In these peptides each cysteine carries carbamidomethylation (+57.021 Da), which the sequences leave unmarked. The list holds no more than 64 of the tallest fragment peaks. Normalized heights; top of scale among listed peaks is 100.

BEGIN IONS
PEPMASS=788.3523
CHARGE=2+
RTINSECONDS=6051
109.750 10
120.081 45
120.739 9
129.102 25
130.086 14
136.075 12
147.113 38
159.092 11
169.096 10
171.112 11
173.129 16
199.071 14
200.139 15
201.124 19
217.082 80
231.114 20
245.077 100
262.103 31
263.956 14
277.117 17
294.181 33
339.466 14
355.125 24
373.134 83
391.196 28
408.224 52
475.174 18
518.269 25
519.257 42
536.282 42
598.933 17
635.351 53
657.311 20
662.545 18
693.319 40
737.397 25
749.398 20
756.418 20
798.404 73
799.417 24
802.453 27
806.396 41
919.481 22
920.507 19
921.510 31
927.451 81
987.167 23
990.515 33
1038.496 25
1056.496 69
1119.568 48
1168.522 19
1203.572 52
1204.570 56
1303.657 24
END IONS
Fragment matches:
ion	m/z
y1+ +K	147.113
y2+ +F	294.181
y3+ +N	408.224
y4+ +Q	536.282
y5+ +V	635.351
y7+ +EY	927.451
y8+ +E	1056.496
y9+ +F	1203.572
b2+ +DE	245.077
b3+ +Q	373.134
y1-H2O+	129.102
y1-NH3+	130.086
y3-NH3+	391.196
y4-H2O+	518.269
y4-NH3+	519.257
y8-H2O+	1038.496
y10-H2O++	657.311
b3-H2O+	355.125
a2+	217.082
internal FE	277.117
imm. F	120.081
imm. Y	136.075
y9+ iso1	1204.570
Sequences that fit:
#1 DEQFEEYVQNFK, probability 99%
Calculated mass: 1574.6889 Da
Error: +0.7 ppm
Matched intensity: 58%
Bond coverage: 9 of 11
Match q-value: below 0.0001
From protein: Amphiphysin (Amph, Q7TQF7)
Protein positions: 36-47
Organism: Mus musculus
Precursor neutral mass: 1574.690 Da

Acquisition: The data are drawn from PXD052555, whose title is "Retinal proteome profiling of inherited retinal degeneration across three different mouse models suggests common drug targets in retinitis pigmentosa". This one is from Mus musculus. The sample: material: retina; genotype: Pde6b rd10 homozygous; health: retinitis pigmentosa model; time: postnatal day 38; setting: dark rearing to postnatal day 28, then cyclic light rearing for 9 days; sex: male. The proteins had been digested by trypsin. The spectra come from Q Exactive, and fragmentation was by HCD.